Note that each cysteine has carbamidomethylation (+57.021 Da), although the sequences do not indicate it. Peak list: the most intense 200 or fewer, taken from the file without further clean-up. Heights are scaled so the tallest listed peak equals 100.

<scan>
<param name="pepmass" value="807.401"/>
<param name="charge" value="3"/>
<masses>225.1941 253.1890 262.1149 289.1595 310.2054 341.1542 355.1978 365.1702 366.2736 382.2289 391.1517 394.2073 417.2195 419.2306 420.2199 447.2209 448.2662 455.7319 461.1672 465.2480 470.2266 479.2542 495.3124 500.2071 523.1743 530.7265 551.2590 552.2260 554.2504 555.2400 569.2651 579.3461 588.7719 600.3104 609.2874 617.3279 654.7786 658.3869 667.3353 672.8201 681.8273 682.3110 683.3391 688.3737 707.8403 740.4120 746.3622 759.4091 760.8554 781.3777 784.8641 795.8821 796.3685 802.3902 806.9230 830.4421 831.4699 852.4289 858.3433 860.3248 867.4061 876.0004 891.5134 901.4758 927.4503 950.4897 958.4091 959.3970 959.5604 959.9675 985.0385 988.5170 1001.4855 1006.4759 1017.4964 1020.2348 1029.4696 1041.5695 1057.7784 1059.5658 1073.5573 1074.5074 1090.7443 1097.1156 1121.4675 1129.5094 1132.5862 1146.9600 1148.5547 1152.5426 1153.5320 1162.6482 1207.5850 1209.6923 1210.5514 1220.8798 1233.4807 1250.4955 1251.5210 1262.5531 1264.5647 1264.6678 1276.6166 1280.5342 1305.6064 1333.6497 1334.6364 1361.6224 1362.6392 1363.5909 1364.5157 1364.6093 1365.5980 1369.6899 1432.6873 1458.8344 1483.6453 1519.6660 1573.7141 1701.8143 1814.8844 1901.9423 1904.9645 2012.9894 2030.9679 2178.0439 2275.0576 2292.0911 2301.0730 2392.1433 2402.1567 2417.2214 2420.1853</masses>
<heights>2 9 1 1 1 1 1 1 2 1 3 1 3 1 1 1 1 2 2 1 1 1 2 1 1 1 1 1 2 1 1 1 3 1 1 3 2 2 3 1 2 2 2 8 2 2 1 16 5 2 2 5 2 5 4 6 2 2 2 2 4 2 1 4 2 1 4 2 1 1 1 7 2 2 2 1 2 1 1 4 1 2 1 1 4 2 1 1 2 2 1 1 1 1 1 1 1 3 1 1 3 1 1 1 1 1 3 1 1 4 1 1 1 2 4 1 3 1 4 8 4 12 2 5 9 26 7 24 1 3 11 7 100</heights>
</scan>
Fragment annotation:
289.1595,y(2)+ +NR
417.2195,y(3)+ +Q
617.3279,y(5)+ +LS
688.3737,y(6)+ +A
759.4091,y(7)+ +A
830.4421,y(8)+ +A
901.4758,y(9)+ +A
988.5170,y(10)+ +S
1059.5658,y(11)+ +A
1701.8143,y(17)+
1814.8844,y(18)+ +L
1901.9423,y(19)+ +S
2030.9679,y(20)+ +E
2178.0439,y(21)+ +F
2292.0911,y(22)+ +N
1262.5531,b(11)+
1361.6224,b(12)+ +V
1432.6873,b(13)+ +A
795.8821,b(15)++ +SA
600.3104,y(5)-NH3+
2012.9894,y(20)-H2O+
2275.0576,y(22)-NH3+
672.8201,b(12)-NH3++
707.8403,b(13)-H2O++
1573.7141,b(15)-NH3+
2420.1853,precursor+
Peptide call: KNFESLSEAFSVASAAAALSQNR + a sodium ion in place of a proton (+21.982 Da) (site open) (90%)
Protein: Dolichyl-diphosphooligosaccharide--protein glycosyltransferase subunit 2 (Rpn2, Q9DBG6)
Location: 244-266
Taxon: Mus musculus
Measured neutral mass: 2419.181 Da

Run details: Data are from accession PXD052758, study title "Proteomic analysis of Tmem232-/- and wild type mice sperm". Sample source (organism): Mus musculus. Sample details: material: sperm from caudal epididymis; time: 8 weeks old; multiplexed genotypes: Tmem232 knockout and wild type. Proteolysis: trypsin. Instrument: timsTOF Pro. Charge deconvolution was applied to those fragments whose charge was readable.